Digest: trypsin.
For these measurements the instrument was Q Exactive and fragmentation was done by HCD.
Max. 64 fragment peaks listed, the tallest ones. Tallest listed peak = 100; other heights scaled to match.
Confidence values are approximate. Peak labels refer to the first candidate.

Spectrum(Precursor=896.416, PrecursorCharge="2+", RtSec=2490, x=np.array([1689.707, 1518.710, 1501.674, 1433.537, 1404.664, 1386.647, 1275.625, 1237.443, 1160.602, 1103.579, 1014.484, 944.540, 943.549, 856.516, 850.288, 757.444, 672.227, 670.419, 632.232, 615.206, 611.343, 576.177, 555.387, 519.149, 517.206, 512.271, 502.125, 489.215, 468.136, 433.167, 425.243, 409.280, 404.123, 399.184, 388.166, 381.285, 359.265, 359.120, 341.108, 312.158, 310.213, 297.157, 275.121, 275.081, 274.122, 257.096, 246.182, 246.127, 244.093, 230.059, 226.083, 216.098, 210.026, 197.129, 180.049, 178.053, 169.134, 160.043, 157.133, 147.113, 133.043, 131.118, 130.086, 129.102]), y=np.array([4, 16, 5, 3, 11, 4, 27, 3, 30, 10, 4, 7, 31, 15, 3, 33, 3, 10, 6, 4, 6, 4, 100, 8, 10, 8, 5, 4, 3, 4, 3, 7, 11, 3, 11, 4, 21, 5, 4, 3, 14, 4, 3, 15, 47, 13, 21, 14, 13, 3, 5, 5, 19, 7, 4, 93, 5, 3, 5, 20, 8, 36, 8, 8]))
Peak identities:
  129.10 y1-H2O
  130.09 y1-NH3
  133.04 imm C(cam)
  147.11 y1
  169.13 int PV-CO
  197.13 int PV
  216.10 int NE-CO
  226.08 int NE-H2O
  244.09 int NE
  246.13 a2
  246.18 y2
  274.12 b2
  275.08 int C[Carbamidomethyl]N
  310.21 int PVL
  312.16 int DPV
  341.11 int NED-H2O
  359.12 int NED
  359.27 y3
  388.17 b3
  404.12 int C[Carbamidomethyl]NE
  409.28 int PVLV
  489.22 a4
  517.21 b4
  519.15 int C[Carbamidomethyl]NED
  555.39 y5
  615.21 b5-NH3
  632.23 b5
  670.42 y6
  672.23 b6-NH3
  757.44 y7
  856.52 y8
  943.55 y9
  1103.58 y10
  1160.60 y11
  1237.44 b11
  1275.63 y12
  1386.65 y13-H2O
  1404.66 y13
  1501.67 y14-NH3
  1518.71 y14
Likeliest peptide: LC[Carbamidomethyl]NEDGC[Carbamidomethyl]SVSDPVLVK (prob. 99%)
PTMs: carbamidomethylation on C2 and carbamidomethylation on C7
Molecular formula: C73H122N20O28S2
Matched intensity: 71%
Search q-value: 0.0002
Residues whose order the peaks leave open: L1-C2, P12-V13